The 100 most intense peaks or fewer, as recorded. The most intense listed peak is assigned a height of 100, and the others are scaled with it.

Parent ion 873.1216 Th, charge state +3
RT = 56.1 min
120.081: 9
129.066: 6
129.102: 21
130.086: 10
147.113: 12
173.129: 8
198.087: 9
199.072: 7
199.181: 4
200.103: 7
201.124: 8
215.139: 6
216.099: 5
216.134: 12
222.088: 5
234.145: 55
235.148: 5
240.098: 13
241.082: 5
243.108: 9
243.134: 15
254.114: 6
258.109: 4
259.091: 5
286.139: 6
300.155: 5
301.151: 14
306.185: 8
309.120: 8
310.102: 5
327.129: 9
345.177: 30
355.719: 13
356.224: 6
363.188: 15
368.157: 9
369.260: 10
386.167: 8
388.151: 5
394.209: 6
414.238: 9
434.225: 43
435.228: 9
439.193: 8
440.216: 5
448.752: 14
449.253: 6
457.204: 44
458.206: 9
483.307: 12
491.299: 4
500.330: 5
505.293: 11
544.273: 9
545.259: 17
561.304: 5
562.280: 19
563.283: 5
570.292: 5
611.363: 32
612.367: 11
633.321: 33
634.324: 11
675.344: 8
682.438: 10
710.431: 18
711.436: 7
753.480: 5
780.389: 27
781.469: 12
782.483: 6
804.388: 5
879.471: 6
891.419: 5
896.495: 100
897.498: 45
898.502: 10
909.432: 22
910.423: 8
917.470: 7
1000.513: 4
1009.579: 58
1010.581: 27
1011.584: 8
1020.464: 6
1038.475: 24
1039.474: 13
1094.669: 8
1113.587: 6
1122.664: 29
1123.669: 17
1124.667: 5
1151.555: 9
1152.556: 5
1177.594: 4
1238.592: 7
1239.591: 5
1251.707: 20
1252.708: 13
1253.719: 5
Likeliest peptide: RVLNQVADLLEQSLEEFAQAESK
Assignment confidence: confident, 99%
Chemical formula: C113H185N31O40
Matched intensity: 81%
Bond coverage: 20 of 22
From protein: 2-aminomuconic semialdehyde dehydrogenase (ALDH8A1, Q9H2A2)
Protein positions: 71-93
What each peak is: 120.081 (b2-NH3²⁺), 129.102 (y1-H2O), 130.086 (y1-NH3), 147.113 (y1), 173.129 (int SL-CO), 198.087 (int QS-H2O), 200.103 (int AQ), 201.124 (int SL), 215.139 (int LE-CO), 216.099 (int QS), 216.134 (y2-H2O), 234.145 (y2), 235.148 (y2 M+1), 240.098 (int EQ-H2O), 241.082 (int EE-H2O), 243.108 (int NQ), 243.134 (int LE), 258.109 (int EQ), 259.091 (int EE), 286.139 (int VAD), 300.155 (int ADL), 306.185 (b5²⁺), 345.177 (y3-H2O), 355.719 (b6²⁺), 363.188 (y3), 369.260 (b3), 434.225 (y4), 435.228 (y4 M+1), 448.752 (b8²⁺), 449.253 (b8²⁺ M+1), 483.307 (b4), 505.293 (b9²⁺), 544.273 (y5-H2O), 545.259 (y5-NH3), 562.280 (y5), 563.283 (y5 M+1), 611.363 (b5), 612.367 (b5 M+1), 633.321 (y6), 634.324 (y6 M+1), 682.438 (a6), 710.431 (b6), 711.436 (b6 M+1), 780.389 (y7), 781.469 (b7), 879.471 (b8-NH3), 891.419 (y8-H2O), 896.495 (b8), 897.498 (b8 M+1), 898.502 (b8 M+2), 909.432 (y8), 1009.579 (b9), 1010.581 (b9 M+1), 1011.584 (b9 M+2), 1020.464 (y9-H2O), 1038.475 (y9), 1039.474 (y9 M+1), 1094.669 (a10), 1122.664 (b10), 1123.669 (b10 M+1), 1124.667 (b10 M+2), 1151.555 (y10), 1152.556 (y10 M+1), 1238.592 (y11), 1239.591 (y11 M+1), 1251.707 (b11), 1252.708 (b11 M+1), 1253.719 (b11 M+2)

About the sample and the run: Sample from Homo sapiens. How were the ions fragmented? By HCD.